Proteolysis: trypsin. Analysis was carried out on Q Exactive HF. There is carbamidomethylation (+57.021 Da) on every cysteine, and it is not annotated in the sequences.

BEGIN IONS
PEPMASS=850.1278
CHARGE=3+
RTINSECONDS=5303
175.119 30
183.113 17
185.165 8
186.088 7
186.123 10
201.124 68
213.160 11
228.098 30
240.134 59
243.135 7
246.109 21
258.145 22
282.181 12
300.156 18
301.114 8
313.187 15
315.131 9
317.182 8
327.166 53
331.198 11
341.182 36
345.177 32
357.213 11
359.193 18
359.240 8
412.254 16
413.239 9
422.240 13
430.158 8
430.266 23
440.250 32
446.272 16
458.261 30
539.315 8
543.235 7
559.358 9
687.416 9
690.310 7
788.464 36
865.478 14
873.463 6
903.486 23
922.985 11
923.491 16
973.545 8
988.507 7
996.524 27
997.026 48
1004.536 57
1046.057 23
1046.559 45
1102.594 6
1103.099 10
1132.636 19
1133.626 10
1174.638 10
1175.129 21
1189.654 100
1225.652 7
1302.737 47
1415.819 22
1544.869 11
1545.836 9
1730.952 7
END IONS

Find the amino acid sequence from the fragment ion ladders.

The precursor at m/z 850.1278, charge 3+, has a neutral mass of 2547.362 Da.

y fragments, read from the C-terminus, starting with one water and one proton (19.018):
y1 175.119: +156.101 = R
y3 359.240: +184.121 = maybe A + L/I; order not shown
y4 446.272: +87.032 = S
y5 559.358: +113.086 = L/I
y6 687.416: +128.058 = Q
y7 788.464: +101.048 = T
y8 903.486: +115.022 = D
y9 1004.536: +101.050 = T
y10 1132.636: +128.100 = K
y11 1189.654: +57.018 = G
y12 1302.737: +113.083 = L/I
y13 1415.819: +113.082 = L/I
y14 1544.869: +129.050 = E
Last y ion to MH+: 1003.50 = a stretch that the mass alone does not identify

Here is the b series, read from the N-terminus and starting from a proton (1.007):
b2 201.124: +200.117 = maybe L/I + S, or T + V; order not shown
b3 258.145: +57.021 = G
b4 345.177: +87.032 = S
b5 458.261: +113.084 = L/I

Joining the ladders at b 458.261 and y 1544.869: 546.25 = a stretch that the mass alone does not identify

That gives [200.117]GSL[546.25]ELLGKTDTQLS[184.121]R; these steps do not settle the rest. L stands for leucine or isoleucine, which have the same mass.

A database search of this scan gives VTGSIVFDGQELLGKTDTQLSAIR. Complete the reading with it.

- VT: calculated 200.116, observed 200.117
- VFDGQ: calculated 546.244, observed 546.25
- AI: calculated 184.121, observed 184.121
Total: 2547.354 Da calculated, 2547.362 Da from the precursor.

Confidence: firm, 99%
Labelled peaks: {"y1": 175.119, "b2-H2O": 183.113, "int(IV-CO)": 185.165, "int(GQ)": 186.088, "int(GK)": 186.123, "b2": 201.124, "int(IV)": 213.160, "int(TGS-H2O)": 228.098, "b3-H2O": 240.134, "int(EL)": 243.135, "int(TGS)": 246.109, "b3": 258.145, "int(DGQ)": 301.114, "int(GQE)": 315.131, "a4": 317.182, "b4-H2O": 327.166, "b4": 345.177, "int(GSIV)": 357.213, "int(TGSI)": 359.193, "y3": 359.240, "int(ELLG)": 413.239, "int(DGQE)": 430.158, "a5": 430.266, "b5-H2O": 440.250, "y4": 446.272, "b5": 458.261, "b6-H2O": 539.315, "y5": 559.358, "y6": 687.416, "y7": 788.464, "y16^2": 865.478, "y8": 903.486, "y17^2": 922.985, "y17^2 iso1": 923.491, "y18^2": 996.524, "y18^2 iso1": 997.026, "y9": 1004.536, "y19^2": 1046.057, "y19^2 iso1": 1046.559, "y20^2": 1102.594, "y20^2 iso1": 1103.099, "y10": 1132.636, "y22^2": 1174.638, "y11": 1189.654, "y12": 1302.737, "y13": 1415.819, "y14": 1544.869}